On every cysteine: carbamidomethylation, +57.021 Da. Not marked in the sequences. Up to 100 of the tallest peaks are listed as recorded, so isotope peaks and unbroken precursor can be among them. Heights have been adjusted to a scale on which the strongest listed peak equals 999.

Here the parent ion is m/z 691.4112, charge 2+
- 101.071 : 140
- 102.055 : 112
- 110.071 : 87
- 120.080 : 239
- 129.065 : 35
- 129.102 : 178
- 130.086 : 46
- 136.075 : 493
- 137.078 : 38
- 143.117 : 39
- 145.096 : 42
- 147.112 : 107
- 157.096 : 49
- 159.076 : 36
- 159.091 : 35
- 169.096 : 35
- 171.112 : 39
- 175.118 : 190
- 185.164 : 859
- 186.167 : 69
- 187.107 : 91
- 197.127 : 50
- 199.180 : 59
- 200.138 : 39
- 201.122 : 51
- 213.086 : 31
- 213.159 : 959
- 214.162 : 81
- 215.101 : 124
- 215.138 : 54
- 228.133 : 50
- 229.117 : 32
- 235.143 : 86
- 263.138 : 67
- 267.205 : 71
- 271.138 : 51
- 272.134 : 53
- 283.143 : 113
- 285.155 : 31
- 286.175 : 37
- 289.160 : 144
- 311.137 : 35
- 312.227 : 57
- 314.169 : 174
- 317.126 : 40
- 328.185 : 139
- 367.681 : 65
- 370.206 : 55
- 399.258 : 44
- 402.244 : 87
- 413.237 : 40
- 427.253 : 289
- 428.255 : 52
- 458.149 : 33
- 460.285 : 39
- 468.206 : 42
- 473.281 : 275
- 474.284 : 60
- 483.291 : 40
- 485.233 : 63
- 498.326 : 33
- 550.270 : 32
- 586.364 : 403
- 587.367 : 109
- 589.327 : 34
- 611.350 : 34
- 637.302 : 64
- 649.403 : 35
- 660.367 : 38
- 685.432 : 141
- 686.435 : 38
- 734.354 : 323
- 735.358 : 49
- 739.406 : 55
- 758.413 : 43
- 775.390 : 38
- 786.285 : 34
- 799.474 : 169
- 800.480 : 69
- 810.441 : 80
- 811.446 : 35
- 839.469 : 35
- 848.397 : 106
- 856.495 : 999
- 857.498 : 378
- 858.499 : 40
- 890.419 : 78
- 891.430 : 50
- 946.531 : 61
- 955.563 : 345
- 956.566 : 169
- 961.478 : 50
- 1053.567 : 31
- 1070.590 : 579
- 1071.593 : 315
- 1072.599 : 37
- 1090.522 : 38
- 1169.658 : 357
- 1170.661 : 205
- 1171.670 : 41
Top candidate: VLVDVGNVIAINR (prob. 0.99)
Chemical formula: C61H108N18O18
Calculated mass: 1380.8089 Da
Share of listed intensity explained: 69%
Bond coverage: 11 of 12
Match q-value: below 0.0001
Protein's organism: Sparus aurata
Observed mass: 1380.808 Da
Matched peaks: 175.118: y1 +R, 289.160: y2 +N, 402.244: y3 +I, 473.281: y4 +A, 586.364: y5 +I, 685.432: y6 +V, 799.474: y7 +N, 856.495: y8 +G, 955.563: y9 +V, 1070.590: y10 +D, 1169.658: y11 +V, 213.159: b2 +VL, 312.227: b3 +V, 427.253: b4 +D, 272.134: y2-17, 839.469: y8-17, 1053.567: y10-17, 185.164: a2, 399.258: a4, 129.102: int VG-28, 157.096: int VG, 187.107: int VD-28, 200.138: int IN-28, 215.101: int VD, 228.133: int IN, 271.138: int VGN, 314.169: int VDV, 328.185: int LVD, 370.206: int VGNV, 186.167: a2+i, 214.162: b2+i, 428.255: b4+i, 474.284: y4+i, 587.367: y5+i, 686.435: y6+i, 800.480: y7+i, 857.498: y8+i, 858.499: y8+2i, 956.566: y9+i, 1071.593: y10+i, 1072.599: y10+2i, 1170.661: y11+i, 1171.670: y11+2i
Probable co-eluting peptide: KPVSAQQLYECGVLDKPTFNQLVK [z=4] - 147.112: y1, 483.291: b5, 611.350: b6, 739.406: b7, 946.531: y8

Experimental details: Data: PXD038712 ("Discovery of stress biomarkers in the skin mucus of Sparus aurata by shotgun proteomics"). Biological source: Sparus aurata. Experimental condition: material: skin mucus; treatment: hypoxia. The digest was prepared with trypsin. Mass spectrometer used: Q Exactive.